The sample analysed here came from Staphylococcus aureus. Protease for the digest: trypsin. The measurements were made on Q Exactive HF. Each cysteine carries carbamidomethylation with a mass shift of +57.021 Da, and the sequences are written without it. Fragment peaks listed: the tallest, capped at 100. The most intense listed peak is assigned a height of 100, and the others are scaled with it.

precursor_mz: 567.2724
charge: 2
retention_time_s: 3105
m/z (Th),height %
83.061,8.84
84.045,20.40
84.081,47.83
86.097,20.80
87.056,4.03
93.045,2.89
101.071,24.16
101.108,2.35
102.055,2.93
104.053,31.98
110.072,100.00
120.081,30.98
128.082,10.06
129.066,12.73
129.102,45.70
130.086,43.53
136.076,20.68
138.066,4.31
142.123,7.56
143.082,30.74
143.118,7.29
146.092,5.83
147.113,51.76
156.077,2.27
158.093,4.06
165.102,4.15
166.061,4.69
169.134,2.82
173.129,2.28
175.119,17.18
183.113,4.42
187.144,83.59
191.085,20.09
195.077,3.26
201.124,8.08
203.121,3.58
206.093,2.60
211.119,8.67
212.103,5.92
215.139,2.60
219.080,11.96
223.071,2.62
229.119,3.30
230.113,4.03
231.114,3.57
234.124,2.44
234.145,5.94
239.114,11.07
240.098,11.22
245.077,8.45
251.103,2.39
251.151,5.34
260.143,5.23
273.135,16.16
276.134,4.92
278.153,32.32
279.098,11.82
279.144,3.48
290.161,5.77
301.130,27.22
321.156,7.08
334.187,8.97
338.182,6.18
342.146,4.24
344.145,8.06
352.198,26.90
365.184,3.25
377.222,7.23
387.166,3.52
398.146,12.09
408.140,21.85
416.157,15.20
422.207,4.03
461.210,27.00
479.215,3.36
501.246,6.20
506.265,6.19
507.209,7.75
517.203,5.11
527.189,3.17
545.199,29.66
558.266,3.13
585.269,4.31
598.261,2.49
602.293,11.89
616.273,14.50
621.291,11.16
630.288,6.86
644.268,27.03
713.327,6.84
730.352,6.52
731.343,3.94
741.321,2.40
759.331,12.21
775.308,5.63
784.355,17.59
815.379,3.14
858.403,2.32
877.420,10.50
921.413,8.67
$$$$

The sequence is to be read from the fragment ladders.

Precursor record: m/z 567.2724 | charge 2+ | neutral mass 1132.530 Da.

The y-ion series, read from the C-terminus, with a start of 19.018 (water plus a proton):
y1 175.119: +156.101 = R
y2 338.182: +163.063 = Y
y3 501.246: +163.064 = Y
y4 602.293: +101.047 = T
y5 730.352: +128.059 = Q
y6 877.420: +147.068 = F
How far from the last y ion to MH+? 256.12 = a mass that would fit Q + Q

So far the sequence reads [gap 256.12]FQTYYR, with masses in place of the unread parts.

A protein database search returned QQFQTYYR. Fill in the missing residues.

QQ accounts for the 256.12 gap (calc. 256.117).
The whole peptide comes to 1132.530 Da, against 1132.530 measured.

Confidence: 99%
Annotation: y1 175.119 | y2 338.182 | y3 501.246 | y4 602.293 | y5 730.352 | y6 877.420 | y1-NH3 158.093 | y2-NH3 321.156 | y4-NH3 585.269 | y5-NH3 713.327 | b2-H2O 239.114 | b2-NH3 240.098 | b3-NH3 387.166 | b5-NH3 616.273 | a1 101.071 | precursor-H2O^2 558.266 | immonium Q-NH3 84.045 | immonium F 120.081 | immonium Y 136.076